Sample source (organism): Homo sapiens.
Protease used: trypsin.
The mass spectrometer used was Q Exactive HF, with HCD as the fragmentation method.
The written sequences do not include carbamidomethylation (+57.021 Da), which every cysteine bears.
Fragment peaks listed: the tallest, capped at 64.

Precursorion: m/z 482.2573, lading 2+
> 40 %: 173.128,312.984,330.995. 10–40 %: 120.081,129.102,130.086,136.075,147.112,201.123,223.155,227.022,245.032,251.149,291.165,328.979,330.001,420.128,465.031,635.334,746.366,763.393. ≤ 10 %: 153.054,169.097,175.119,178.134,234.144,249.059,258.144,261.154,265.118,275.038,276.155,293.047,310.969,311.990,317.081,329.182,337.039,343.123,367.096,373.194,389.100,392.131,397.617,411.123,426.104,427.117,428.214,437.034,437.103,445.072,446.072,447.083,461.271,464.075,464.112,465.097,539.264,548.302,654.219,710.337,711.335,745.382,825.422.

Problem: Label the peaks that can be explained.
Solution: y1 +K (147.11), y2 +S (234.14), y3 +G (291.17), y5 +GI (461.27), y6 +S (548.30), y7 +S (635.33), y8 +Q (763.39), b2 +SL (201.12), b3 +Q (329.18), y1-H2O (129.10), y1-NH3 (130.09), y8-H2O (745.38), y8-NH3 (746.37), y8-H2O++ (373.19), a2 (173.13), SGI internal (258.14)

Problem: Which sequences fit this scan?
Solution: SLQSSGIGSK [99%]

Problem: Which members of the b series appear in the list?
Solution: b2 and b3.

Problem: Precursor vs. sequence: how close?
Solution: Expected m/z 482.2589; deviation -3.3 ppm.